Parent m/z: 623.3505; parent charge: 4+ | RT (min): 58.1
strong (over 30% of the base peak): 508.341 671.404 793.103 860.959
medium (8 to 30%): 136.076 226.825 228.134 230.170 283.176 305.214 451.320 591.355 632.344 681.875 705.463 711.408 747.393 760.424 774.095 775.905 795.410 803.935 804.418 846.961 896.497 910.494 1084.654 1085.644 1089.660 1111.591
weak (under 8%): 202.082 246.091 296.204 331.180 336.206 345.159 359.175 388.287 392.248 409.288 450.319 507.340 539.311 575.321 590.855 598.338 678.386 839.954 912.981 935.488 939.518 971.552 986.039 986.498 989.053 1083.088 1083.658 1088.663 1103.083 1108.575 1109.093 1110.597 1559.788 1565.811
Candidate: LGGMVWRADTK(tmtpro)SNVYGK(tmtpro) (99%)
Chemical formula: C99[13C]14H182N26[15N]4O30S
Error: +0.8 ppm
Bond coverage: 11 of 16
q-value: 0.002
Precursor neutral mass: 2489.373 Da
Order taken from the database: W6-K11
Fragment ions: 451.320: y1, 508.341: y2, 671.404: y3, 336.206: y3++, 971.552: y6, 678.386: y12+++, 711.408: y13+++, 774.095: y15+++, 793.103: y16+++, 228.134: b3, 359.175: b4, 760.424: b11++, 803.935: b12++, 860.959: b13++, 910.494: b14++, 331.180: a4, 202.082: int(SN), 246.091: int(GGM), 345.159: int(GGMV), 136.076: imm. Y, 305.214: whole tag

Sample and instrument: Digestion was done with trypsin. Which instrument? Orbitrap Fusion Lumos.